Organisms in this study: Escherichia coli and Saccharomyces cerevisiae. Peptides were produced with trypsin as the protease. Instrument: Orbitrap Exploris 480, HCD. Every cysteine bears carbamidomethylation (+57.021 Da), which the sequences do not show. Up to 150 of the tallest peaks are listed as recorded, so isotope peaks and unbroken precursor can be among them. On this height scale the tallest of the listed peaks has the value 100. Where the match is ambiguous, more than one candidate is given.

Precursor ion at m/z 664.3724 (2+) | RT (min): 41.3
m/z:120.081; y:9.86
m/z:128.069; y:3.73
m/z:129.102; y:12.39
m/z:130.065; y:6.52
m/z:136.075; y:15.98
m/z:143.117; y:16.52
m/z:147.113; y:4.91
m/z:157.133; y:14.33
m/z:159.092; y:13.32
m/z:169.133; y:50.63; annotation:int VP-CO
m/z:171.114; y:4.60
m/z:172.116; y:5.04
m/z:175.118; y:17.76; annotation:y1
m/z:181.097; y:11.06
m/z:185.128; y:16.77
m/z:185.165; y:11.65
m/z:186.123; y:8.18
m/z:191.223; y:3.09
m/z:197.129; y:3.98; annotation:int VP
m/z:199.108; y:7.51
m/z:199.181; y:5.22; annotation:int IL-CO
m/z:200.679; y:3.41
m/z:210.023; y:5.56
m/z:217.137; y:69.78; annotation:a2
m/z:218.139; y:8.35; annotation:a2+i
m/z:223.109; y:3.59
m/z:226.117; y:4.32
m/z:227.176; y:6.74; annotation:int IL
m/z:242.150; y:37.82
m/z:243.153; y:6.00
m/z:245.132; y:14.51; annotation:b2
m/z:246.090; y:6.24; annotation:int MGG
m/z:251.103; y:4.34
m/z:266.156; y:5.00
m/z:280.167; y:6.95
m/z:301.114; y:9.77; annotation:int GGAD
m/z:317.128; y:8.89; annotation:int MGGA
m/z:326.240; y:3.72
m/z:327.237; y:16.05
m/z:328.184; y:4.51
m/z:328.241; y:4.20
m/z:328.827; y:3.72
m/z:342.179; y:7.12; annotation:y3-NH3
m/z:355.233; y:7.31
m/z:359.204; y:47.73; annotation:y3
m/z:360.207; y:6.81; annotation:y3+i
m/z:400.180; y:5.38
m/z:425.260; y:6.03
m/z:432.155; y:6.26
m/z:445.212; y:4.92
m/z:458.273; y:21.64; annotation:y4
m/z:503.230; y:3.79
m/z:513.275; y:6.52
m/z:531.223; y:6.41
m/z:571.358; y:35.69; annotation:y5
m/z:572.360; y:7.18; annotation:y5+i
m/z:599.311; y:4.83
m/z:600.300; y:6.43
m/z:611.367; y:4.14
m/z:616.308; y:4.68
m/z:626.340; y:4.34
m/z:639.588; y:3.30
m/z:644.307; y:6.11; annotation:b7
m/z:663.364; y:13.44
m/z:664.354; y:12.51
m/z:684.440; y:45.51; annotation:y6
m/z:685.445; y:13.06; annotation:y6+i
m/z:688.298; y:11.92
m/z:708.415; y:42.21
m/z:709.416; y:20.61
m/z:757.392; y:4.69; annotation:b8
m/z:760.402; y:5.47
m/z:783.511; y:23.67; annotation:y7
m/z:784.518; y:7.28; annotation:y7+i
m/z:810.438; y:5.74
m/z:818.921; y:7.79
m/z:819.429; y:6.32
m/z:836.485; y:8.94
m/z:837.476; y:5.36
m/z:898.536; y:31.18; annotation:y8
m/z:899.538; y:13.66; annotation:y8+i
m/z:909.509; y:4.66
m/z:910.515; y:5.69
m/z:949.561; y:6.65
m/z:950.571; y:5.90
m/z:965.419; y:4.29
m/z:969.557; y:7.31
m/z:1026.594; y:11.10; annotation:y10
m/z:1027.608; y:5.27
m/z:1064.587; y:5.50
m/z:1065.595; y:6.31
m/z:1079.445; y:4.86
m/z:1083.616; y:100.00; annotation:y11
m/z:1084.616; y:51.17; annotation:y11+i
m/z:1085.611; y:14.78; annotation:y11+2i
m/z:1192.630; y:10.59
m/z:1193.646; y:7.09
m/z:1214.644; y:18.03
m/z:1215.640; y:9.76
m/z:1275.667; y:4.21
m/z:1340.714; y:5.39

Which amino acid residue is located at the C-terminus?
The residue is arginine (R).

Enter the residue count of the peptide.
13 residues long.

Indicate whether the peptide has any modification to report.
No, there is none to report.

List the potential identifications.
IMGGADVILVPSR
Confidence in the match: 99%
Alternatives: none found
Looks chimeric with: ALGIPTVM[+15.9949]GADIQPSVLHR/3 at m/z 664.36, with b2 185.128, b3 242.150, b4 355.233, y3 425.260, y5 611.367, y6 708.415, y8 949.561, y9 1064.587